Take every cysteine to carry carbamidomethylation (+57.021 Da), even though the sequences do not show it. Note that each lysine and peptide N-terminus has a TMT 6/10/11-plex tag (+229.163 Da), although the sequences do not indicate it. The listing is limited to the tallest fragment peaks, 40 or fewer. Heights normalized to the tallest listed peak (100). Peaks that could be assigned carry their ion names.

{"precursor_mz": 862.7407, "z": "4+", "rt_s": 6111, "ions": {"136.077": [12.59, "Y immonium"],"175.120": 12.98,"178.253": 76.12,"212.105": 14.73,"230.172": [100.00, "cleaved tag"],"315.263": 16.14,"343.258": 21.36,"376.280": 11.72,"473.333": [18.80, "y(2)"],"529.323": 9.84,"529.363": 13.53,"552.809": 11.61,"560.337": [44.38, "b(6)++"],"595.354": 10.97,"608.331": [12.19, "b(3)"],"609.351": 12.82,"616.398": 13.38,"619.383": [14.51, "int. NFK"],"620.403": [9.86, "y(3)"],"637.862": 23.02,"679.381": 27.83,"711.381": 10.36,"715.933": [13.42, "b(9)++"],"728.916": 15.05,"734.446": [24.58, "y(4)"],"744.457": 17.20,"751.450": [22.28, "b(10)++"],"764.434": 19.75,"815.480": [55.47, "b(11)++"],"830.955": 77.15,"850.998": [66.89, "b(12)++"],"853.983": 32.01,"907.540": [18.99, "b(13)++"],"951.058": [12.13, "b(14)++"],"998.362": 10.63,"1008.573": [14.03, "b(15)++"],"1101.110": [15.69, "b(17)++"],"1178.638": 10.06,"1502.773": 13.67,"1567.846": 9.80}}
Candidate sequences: {"TNYPGKPLTAQAISDGQVIDSVNFKP": 0.99}
Modifications: only the fixed ones | Molecular formula: C147[13C]12H254N35[15N]3O46 | Share of listed intensity explained: 48% | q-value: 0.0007 | Organism: Desulfitobacterium hafniense | Neutral mass: 3446.934 Da

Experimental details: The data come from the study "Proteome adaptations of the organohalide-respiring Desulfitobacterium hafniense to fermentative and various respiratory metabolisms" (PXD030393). The sample was obtained from Desulfitobacterium hafniense DCB-2. The proteins had been digested by trypsin. Spectra were acquired by HCD fragmentation; the instrument was Orbitrap Fusion Lumos.